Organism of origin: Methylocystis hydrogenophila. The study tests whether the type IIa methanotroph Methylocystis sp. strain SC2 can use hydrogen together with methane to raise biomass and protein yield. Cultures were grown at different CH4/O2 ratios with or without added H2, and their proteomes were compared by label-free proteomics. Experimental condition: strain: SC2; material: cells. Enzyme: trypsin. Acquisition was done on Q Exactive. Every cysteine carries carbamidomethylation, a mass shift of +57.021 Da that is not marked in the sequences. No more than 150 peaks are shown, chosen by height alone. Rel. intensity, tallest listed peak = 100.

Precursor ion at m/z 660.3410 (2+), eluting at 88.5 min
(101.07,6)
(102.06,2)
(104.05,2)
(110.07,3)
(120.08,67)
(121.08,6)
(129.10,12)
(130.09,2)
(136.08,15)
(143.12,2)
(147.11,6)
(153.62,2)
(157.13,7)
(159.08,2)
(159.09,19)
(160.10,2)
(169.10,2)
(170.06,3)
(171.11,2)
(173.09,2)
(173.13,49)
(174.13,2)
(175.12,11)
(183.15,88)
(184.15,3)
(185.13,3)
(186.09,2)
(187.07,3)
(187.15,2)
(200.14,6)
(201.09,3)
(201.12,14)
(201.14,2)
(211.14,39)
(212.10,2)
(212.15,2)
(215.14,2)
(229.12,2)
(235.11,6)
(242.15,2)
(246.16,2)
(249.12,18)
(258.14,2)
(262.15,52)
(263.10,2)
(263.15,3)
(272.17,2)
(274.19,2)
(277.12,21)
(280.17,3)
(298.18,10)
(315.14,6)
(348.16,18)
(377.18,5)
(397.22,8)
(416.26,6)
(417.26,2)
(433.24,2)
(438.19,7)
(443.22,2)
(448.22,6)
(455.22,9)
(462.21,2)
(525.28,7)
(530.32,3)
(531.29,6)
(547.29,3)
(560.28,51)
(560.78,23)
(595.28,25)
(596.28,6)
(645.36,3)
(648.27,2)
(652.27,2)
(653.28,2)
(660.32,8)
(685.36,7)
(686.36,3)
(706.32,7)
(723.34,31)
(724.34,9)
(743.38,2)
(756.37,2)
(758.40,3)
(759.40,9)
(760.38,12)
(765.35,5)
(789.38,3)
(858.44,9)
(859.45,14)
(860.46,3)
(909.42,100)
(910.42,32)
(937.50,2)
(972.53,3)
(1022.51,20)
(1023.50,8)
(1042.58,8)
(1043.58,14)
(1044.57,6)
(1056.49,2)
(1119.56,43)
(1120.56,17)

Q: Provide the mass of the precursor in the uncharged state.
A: Subtract 1.00728 from the m/z and multiply the result by 2: 1318.667 Da.

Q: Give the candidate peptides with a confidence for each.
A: SLPIWQFADSR [0.99]

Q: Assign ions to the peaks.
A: 175.12 y1+ +R, 262.15 y2+ +S, 377.18 y3+ +D, 448.22 y4+ +A, 595.28 y5+ +F, 723.34 y6+ +Q, 909.42 y7+ +W, 455.22 y7++, 1022.51 y8+ +I, 1119.56 y9+ +P, 560.28 y9++, 201.12 b2+ +SL, 298.18 b3+ +P, 706.32 y6-NH3+, 280.17 b3-H2O+, 173.13 a2+, 159.08 int. AD-CO, 183.15 int. LP-CO, 187.07 int. AD, 211.14 int. LP, 315.14 int. WQ, 397.22 int. PIW, 525.28 int. PIWQ, 101.07 immonium Q, 120.08 immonium F, 159.09 immonium W, 121.08 immonium F isotope, 160.10 immonium W isotope, 174.13 a2+ isotope, 184.15 int. LP-CO isotope, 212.15 int. LP isotope, 263.15 y2+ isotope, 560.78 y9++ isotope, 596.28 y5+ isotope, 724.34 y6+ isotope, 910.42 y7+ isotope, 1023.50 y8+ isotope, 1120.56 y9+ isotope